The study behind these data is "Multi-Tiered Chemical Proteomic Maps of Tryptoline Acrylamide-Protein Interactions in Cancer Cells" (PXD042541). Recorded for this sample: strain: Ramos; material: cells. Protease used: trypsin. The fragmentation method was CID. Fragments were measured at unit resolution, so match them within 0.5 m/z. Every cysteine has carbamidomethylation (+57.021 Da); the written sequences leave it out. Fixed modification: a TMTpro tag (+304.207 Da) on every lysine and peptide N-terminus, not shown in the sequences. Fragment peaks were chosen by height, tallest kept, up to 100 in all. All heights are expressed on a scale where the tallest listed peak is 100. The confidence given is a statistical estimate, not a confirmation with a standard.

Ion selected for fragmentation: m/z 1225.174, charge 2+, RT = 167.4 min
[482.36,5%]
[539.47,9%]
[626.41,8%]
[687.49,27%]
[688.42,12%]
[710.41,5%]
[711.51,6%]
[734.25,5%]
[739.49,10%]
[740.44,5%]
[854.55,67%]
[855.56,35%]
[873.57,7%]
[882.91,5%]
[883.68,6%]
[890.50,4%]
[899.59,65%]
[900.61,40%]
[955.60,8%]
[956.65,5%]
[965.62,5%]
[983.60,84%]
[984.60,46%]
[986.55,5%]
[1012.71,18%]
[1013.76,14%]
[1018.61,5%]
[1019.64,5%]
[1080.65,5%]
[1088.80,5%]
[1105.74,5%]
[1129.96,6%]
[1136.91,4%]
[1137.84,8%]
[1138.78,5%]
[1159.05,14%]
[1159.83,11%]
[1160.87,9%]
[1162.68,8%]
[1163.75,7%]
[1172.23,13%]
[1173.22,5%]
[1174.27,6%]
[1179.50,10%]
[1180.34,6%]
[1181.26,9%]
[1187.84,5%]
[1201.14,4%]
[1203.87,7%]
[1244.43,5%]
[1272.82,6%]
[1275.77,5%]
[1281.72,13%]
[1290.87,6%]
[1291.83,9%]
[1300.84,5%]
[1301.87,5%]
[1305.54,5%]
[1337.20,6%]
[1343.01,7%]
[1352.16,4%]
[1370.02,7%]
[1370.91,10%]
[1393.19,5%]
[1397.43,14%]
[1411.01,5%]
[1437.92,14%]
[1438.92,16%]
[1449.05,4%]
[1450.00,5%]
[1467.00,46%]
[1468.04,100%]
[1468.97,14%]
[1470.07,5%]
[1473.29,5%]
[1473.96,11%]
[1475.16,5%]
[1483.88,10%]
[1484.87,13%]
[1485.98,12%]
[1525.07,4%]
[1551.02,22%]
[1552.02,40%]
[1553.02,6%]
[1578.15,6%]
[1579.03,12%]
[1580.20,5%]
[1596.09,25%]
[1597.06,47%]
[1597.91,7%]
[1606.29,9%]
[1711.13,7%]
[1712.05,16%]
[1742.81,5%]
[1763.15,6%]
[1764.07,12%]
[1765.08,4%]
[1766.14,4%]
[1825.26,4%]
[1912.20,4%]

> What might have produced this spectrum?
SFSLDEPPLFIPDNIATIR
Confidence in the match: very high

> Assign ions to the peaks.
- y6, 687.49
- y8, 899.59
- y9, 1012.71
- y12, 1370.02
- y13, 1467.00
- y14, 1596.09
- y15, 1711.13
- b2, 539.47
- b3, 626.41
- b4, 739.49
- b5, 854.55
- b6, 983.60
- b7, 1080.65
- b9, 1290.87
- b10, 1437.92
- b11, 1551.02
- b13, 1763.15
- y13-NH3, 1450.00
- y14-NH3, 1579.03
- b6-H2O, 965.62
- a4, 711.51
- a6, 955.60
- y6 isotope, 688.42
- b4 isotope, 740.44
- b5 isotope, 855.56
- y8 isotope, 900.61
- b6 isotope, 984.60
- y9 isotope, 1013.76
- y14-NH3 isotope, 1580.20

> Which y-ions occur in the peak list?
y6, y8, y9, y12, y13, y14 and y15.

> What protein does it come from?
PHD finger protein 3 (PHF3, Q92576), residues 680 to 698.

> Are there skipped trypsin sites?
The peptide contains none.